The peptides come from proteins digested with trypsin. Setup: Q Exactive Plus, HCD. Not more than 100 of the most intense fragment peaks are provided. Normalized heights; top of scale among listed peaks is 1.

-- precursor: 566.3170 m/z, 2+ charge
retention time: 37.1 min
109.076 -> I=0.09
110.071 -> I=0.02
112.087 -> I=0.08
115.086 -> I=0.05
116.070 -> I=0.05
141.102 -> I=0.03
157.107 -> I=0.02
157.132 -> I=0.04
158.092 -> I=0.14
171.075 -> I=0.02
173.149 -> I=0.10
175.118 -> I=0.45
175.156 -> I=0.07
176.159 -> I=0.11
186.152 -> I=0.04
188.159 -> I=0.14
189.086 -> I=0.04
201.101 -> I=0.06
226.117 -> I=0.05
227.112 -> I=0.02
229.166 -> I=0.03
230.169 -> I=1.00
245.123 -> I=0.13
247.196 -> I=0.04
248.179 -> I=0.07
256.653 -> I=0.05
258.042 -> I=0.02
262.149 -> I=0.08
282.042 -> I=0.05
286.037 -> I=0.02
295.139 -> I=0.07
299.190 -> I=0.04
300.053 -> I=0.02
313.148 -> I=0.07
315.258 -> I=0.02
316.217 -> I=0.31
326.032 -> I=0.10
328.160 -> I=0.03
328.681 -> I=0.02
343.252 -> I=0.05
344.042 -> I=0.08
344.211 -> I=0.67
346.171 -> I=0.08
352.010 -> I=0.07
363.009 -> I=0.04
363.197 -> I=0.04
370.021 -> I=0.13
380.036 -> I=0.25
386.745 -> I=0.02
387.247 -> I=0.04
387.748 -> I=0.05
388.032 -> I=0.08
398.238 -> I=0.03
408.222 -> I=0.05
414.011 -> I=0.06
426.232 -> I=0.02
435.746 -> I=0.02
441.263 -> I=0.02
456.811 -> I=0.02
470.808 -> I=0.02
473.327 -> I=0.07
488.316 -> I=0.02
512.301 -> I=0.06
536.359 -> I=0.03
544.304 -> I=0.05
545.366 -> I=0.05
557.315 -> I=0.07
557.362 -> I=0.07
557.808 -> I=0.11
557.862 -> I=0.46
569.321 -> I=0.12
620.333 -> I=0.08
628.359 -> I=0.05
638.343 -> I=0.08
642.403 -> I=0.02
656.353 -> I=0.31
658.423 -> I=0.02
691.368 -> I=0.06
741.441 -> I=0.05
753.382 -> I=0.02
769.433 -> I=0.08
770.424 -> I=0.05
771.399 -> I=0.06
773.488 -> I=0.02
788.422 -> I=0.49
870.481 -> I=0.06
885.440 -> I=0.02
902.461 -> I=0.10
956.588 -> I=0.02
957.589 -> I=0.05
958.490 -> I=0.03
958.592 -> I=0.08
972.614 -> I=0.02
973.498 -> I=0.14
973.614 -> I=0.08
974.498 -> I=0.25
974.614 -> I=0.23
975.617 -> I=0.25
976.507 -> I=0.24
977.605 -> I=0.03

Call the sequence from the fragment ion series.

The neutral mass of the precursor (m/z 566.3170, 2+) is 1130.619 Da.

y-ion ladder, read starting at the C-terminus, from H2O plus a proton (19.018):
y1 175.118: +156.100 = R
y2 262.149: +87.031 = S
y3 363.197: +101.048 = T
y? 620.333: +257.136 = perhaps A + W, or R + T (order unknown)
y? 691.368: +71.035 = A
y? 788.422: +97.054 = P
Last y -> MH+ (whole peptide): 343.20 = N with the terminal +229.16

The b series goes from the N-terminus, and its starting value is a proton (1.007):
b1 344.211: +343.204 = N with the terminal +229.16
b2 441.263: +97.052 = P
b3 512.301: +71.038 = A
b4 569.321: +57.020 = G
b5 656.353: +87.032 = S
b6 769.433: +113.080 = L/I
b7 870.481: +101.048 = T
Beyond the last b ion, up to the whole peptide (MH+, less water): 243.14 = perhaps R + S (order unknown)

Sequence matched: [+229.1629]-NPAGSITSR (theoretical mass 1130.625 Da). Telling L from I takes more than these masses.

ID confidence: very strong
Ions assigned: 112.087 (immonium R-NH3), 157.107 (y1-H2O), 158.092 (y1-NH3), 175.118 (y1), 226.117 (int(PAG)), 230.169 (intact tag), 245.123 (y2-NH3), 262.149 (y2), 313.148 (int(PAGS)), 316.217 (a1), 344.211 (b1), 346.171 (y3-NH3), 363.197 (y3), 426.232 (int(PAGSI)), 441.263 (b2), 512.301 (b3), 557.315 (parent-H2O²⁺), 557.808 (parent-NH3²⁺), 569.321 (b4), 620.333 (y6), 628.359 (a5), 638.343 (b5-H2O), 656.353 (b5), 691.368 (y7), 741.441 (a6), 769.433 (b6), 771.399 (y8-NH3), 788.422 (y8), 870.481 (b7)